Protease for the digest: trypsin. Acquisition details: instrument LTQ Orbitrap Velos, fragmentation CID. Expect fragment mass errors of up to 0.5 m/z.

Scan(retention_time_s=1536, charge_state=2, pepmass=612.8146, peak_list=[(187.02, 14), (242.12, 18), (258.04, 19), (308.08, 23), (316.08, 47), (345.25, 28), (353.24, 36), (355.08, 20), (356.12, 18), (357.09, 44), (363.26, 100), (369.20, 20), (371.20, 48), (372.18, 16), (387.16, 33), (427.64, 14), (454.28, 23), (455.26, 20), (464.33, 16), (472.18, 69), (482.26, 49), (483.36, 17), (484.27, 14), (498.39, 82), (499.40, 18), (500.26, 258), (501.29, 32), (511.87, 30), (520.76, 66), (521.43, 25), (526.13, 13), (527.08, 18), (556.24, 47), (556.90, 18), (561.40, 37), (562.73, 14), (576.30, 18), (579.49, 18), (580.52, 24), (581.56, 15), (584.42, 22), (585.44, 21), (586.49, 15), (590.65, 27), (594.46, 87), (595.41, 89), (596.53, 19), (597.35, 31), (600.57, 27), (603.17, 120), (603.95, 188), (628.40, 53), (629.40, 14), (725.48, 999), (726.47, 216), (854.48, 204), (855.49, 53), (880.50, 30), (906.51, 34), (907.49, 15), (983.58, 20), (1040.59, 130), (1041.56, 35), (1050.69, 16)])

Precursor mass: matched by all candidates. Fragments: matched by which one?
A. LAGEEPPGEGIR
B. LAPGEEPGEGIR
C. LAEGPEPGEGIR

Choice A (LAGEEPPGEGIR). The b and y ion matches total 16 for A, 9 for B and 11 for C.

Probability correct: 0.99
Ion assignments: 345.25 [y3], 353.24 [b4-H2O], 363.26 [y7++], 371.20 [b4], 372.18 [b4 iso1], 482.26 [b5-H2O], 483.36 [b5-H2O iso1], 500.26 [b5], 501.29 [b5 iso1], 520.76 [y10++], 556.24 [y11++], 597.35 [b6], 603.95 [prec-H2O++], 628.40 [y6], 629.40 [y6 iso1], 725.48 [y7], 726.47 [y7 iso1], 854.48 [y8], 855.49 [y8 iso1], 880.50 [b9], 983.58 [y9], 1040.59 [y10], 1041.56 [y10 iso1]